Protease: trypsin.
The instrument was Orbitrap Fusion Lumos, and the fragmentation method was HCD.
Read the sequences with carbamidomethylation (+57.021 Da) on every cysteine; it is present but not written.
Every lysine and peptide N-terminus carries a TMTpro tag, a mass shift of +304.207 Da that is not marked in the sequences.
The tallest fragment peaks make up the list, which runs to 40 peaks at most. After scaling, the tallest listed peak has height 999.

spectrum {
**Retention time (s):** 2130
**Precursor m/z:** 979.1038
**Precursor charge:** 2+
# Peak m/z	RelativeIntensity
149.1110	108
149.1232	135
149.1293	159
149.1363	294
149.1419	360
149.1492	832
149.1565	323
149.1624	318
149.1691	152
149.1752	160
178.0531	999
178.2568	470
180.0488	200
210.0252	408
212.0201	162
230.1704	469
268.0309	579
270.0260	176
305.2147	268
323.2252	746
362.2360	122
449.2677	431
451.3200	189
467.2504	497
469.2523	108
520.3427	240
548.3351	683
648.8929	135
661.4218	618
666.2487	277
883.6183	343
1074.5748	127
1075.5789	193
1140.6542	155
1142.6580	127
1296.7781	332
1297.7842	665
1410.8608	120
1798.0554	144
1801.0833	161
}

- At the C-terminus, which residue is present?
  K (lysine).

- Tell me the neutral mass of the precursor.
  Applying (m/z − 1.00728) × 2 yields 1956.193 Da.

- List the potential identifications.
  1. GSVLPNSDKK, probability 99%

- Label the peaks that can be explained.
  y1 (451.32); y2 (883.62); y6 (1296.78); y6^2+ (648.89); b1 (362.24); b2 (449.27); b3 (548.34); b4 (661.42); b8 (1074.57); a3 (520.34); intact tag (305.21)